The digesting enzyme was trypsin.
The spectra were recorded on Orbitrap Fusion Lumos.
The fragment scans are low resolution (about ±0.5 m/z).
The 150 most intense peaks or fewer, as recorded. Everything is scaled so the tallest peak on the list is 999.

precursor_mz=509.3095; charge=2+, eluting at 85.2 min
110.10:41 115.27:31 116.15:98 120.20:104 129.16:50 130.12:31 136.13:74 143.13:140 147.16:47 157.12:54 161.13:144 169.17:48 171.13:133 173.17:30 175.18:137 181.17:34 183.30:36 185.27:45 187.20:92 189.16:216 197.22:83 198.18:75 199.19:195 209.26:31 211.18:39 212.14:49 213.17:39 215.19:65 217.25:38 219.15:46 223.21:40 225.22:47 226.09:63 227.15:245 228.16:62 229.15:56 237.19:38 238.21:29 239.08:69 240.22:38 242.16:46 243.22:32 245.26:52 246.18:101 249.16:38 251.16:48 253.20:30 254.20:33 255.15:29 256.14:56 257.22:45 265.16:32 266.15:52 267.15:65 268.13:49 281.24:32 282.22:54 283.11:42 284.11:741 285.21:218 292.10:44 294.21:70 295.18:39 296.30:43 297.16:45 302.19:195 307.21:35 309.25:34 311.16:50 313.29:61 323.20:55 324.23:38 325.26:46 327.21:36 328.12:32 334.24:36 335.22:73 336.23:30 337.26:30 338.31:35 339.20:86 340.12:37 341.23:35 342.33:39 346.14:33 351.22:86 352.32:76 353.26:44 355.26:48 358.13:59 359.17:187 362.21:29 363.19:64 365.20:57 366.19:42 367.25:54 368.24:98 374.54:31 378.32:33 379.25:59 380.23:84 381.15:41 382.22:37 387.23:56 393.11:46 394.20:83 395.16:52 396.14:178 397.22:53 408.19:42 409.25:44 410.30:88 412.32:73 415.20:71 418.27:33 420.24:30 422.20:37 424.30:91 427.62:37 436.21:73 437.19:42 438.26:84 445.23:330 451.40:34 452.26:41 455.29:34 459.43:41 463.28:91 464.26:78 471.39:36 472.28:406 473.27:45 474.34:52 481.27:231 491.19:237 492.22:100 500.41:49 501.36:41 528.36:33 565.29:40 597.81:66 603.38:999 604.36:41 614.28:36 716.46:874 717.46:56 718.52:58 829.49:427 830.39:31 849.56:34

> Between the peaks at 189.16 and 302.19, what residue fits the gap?
The gap amounts to 113.03; the matching residue is leucine or isoleucine (L/I) at residue mass 113.08.

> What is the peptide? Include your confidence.
STLLMLLAR (confidence 0.99)

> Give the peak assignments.
175.18 (y1), 246.18 (y2), 359.17 (y3), 472.28 (y4), 603.38 (y5), 716.46 (y6), 829.49 (y7), 189.16 (b2), 302.19 (b3), 171.13 (b2-H2O), 284.11 (b3-H2O), 161.13 (a2), 473.27 (y4 isotope), 604.36 (y5 isotope), 717.46 (y6 isotope), 830.39 (y7 isotope)

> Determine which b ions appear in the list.
b2 and b3.

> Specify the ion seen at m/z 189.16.
Ion b2 is the peak at m/z 189.16: the first 2 residues (ST), charge 1+.

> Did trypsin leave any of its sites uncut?
Missed sites: 0.